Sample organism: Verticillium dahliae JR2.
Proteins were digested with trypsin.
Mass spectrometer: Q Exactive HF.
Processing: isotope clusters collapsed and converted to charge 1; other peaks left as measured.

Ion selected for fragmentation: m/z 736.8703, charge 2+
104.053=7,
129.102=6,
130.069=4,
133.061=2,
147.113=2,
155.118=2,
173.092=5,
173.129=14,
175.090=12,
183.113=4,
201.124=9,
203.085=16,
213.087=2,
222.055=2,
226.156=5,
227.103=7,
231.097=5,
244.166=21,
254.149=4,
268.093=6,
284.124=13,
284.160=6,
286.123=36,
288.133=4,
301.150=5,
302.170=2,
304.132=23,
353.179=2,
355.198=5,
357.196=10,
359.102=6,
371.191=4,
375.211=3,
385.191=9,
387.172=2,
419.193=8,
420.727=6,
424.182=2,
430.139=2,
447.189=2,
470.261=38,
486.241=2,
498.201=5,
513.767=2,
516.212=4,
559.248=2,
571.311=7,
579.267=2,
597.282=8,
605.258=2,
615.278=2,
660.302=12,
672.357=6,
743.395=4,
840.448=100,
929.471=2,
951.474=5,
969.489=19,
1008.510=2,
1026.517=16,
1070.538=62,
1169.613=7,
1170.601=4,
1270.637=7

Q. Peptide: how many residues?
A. It has 14 residues.

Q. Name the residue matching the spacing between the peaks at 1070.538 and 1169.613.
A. The two peaks differ by 99.075; this matches valine (V), residue mass 99.068.

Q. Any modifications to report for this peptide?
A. No, there is none to report.

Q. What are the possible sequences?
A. MATVTEPATTPEPK
Assignment confidence: 99%

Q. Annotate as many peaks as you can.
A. 104.053 [M immonium] | 129.102 [y1-H2O] | 147.113 [y1] | 173.092 [int AT] | 173.129 [int TV-CO] | 175.090 [a2] | 183.113 [int TV-H2O] | 201.124 [int TV] | 203.085 [b2] | 213.087 [int TE-H2O] | 226.156 [y2-H2O] | 227.103 [int EP] | 231.097 [int TE] | 244.166 [y2] | 284.160 [int TVT-H2O] | 286.123 [b3-H2O] | 302.170 [int TVT] | 304.132 [b3] | 355.198 [y3-H2O] | 371.191 [int PATT] | 385.191 [b4-H2O] | 420.727 [y8^2] | 470.261 [y4] | 486.241 [b5-H2O] | 571.311 [y5] | 615.278 [b6-H2O] | 672.357 [y6] | 743.395 [y7] | 840.448 [y8] | 951.474 [y9-H2O] | 969.489 [y9] | 1070.538 [y10] | 1169.613 [y11]